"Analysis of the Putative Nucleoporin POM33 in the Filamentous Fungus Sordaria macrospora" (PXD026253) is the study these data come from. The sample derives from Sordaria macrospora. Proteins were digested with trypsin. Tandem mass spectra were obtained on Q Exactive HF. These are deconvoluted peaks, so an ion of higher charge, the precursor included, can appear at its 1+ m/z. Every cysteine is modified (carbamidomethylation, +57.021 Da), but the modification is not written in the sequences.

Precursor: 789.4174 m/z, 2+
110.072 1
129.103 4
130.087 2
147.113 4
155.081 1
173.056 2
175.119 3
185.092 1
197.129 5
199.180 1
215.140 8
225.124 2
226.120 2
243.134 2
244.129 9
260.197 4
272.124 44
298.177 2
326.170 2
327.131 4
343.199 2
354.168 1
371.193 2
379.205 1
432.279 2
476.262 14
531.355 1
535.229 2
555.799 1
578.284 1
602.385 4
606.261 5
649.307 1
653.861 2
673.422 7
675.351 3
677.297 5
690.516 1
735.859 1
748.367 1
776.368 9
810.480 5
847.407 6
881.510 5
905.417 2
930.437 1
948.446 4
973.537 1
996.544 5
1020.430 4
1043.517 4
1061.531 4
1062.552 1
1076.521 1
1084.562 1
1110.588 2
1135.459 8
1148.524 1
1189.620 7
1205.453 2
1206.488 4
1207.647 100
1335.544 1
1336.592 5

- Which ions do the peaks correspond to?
  y1 +K 147.113, y2 +L 260.197, y4 +AT 432.279, y5 +V 531.355, y6 +A 602.385, y7 +A 673.422, y8 +H 810.480, y9 +A 881.510, y10 +D 996.544, y11 +N 1110.588, y11 2+ 555.799, y12 +P 1207.647, y13 2+ +V 653.861, b2 +GD 173.056, b3 +V 272.124, b4 +V 371.193, b9 905.417, y1-H2O 129.103, y1-NH3 130.087, y12-H2O 1189.620, a3 244.129, a4 343.199, internal VP 197.129, internal TL 215.140, internal PND 327.131, internal PNDAH 535.229, internal PNDAHA 606.261, H immonium 110.072

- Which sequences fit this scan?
  GDVVPNDAHAAVATLK (0.99)

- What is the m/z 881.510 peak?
  The peak at m/z 881.510 is the ion y9, which here means the last 9 residues (AHAAVATLK), charge 1+.

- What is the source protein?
  Tubulin alpha chain (SMACR_08161, A0A8S8ZBB6), residues 230 to 245.

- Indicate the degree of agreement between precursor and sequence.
  The m/z should be 789.4177 in theory, so the error is -0.4 ppm.